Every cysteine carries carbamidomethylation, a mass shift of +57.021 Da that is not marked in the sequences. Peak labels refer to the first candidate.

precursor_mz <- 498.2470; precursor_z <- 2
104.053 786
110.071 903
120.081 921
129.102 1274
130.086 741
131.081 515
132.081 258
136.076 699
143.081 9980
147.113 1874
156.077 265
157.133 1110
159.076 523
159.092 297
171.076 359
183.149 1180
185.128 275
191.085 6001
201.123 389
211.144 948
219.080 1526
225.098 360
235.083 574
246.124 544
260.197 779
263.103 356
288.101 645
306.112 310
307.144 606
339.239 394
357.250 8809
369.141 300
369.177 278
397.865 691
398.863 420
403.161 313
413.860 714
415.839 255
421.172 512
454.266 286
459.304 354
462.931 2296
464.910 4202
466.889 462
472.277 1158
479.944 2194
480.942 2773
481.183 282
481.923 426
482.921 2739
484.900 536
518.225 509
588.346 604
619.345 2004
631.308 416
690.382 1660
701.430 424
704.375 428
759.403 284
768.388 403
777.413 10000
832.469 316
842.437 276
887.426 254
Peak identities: 147.11 [y(1)], 260.20 [y(2)], 357.25 [y(3)], 472.28 [y(4)], 619.35 [y(5)], 690.38 [y(6)], 777.41 [y(7)], 219.08 [b(2)], 306.11 [b(3)], 129.10 [y(1)-H2O], 130.09 [y(1)-NH3], 339.24 [y(3)-H2O], 454.27 [y(4)-H2O], 759.40 [y(7)-H2O], 288.10 [b(3)-H2O], 191.09 [a(2)], 131.08 [int. SA-CO], 159.08 [int. SA], 183.15 [int. PL-CO], 211.14 [int. PL], 263.10 [int. FD], 421.17 [int. SAFD], 104.05 [imm(M)], 120.08 [imm(F)]
Interpretation: SMSAFDPLK
Estimated probability: 99%
Modified residues: none; Molecular formula: C44H70N10O14S; Monoisotopic mass: 994.4794 Da; Intensity explained: 52%; Cleavages seen: 7 of 8; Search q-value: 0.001; From protein: Protein TFG (TFG, Q92734); Protein positions: 164-172; Residues whose order the peaks leave open: S1-M2

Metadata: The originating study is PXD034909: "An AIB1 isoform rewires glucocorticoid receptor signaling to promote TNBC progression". Source species: Homo sapiens. The study examines alternative splicing of the NCOA3/AIB1 coactivator and identifies a murine isoform lacking exon 5 (AIB1∆5). The isoform was expressed in HEK-293T cells, immunoprecipitated with an AIB1 antibody and analysed by mass spectrometry to map its N-terminal start site. The sample: strain: HEK-293T; material: cells; genotype: transient overexpression of murine AIB1 exon 5 skipped isoform (AIB1∆5); time: 24 h after transfection; treatment: pull-down with anti-AIB1 antibody; extract: AIB1 immunoprecipitate. Cleavage enzyme: trypsin. The fragmentation method was HCD, and the measurements were made on Orbitrap Fusion Lumos.